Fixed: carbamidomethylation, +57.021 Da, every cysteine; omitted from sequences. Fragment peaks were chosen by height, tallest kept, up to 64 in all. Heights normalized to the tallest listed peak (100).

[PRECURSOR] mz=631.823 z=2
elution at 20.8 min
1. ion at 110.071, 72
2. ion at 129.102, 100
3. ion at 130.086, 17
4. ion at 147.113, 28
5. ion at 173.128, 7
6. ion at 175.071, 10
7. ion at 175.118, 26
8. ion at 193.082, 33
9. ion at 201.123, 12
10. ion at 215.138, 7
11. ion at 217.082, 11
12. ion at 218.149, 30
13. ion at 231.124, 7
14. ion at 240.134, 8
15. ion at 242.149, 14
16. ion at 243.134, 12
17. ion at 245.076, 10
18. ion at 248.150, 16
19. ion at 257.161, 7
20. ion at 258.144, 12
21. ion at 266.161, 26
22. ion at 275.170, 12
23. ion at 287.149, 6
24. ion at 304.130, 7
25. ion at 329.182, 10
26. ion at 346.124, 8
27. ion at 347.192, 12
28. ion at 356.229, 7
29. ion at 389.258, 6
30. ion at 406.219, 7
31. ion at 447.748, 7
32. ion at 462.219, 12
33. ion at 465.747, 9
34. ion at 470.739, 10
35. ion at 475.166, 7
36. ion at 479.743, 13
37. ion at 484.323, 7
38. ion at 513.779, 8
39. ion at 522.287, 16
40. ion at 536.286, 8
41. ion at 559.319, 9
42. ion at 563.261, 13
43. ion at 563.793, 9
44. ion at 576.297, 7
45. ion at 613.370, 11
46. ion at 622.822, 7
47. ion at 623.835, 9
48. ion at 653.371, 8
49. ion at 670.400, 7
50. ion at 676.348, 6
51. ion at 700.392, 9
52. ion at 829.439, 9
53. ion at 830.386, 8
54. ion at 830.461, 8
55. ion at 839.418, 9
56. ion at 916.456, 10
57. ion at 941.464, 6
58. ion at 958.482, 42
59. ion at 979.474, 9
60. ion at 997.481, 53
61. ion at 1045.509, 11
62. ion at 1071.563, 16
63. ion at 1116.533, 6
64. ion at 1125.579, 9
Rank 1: HKGTYLTN(deam)EAK
Estimated confidence: near certain
Modifications: deamidation on N8
Elemental formula: C55H87N15O19
Monoisotopic mass: 1261.6303 Da
Intensity explained: 55%
Taxon: Homo sapiens
Assigned peaks: 129.10 is y1-H2O, 110.07 is imm H, 997.48 is y9, 218.15 is y2, 147.11 is y1, 266.16 is b2, 130.09 is y1-NH3, 248.15 is b2-H2O, 563.26 is y5, 462.22 is y4, 347.19 is y3, 201.12 is y2-NH3, 217.08 is internal TN(deam), 916.46 is b8, 470.74 is y8++, 329.18 is y3-H2O, 245.08 is internal N(deam)E, 839.42 is y7, 1125.58 is y10, 979.47 is y9-H2O, 346.12 is internal TN(deam)E, 406.22 is b4-H2O, 622.82 is p-H2O++, 215.14 is internal LT, 676.35 is y6, 1116.53 is b10

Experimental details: Organism of origin: Homo sapiens. The digesting enzyme was trypsin. Spectra were acquired by HCD fragmentation.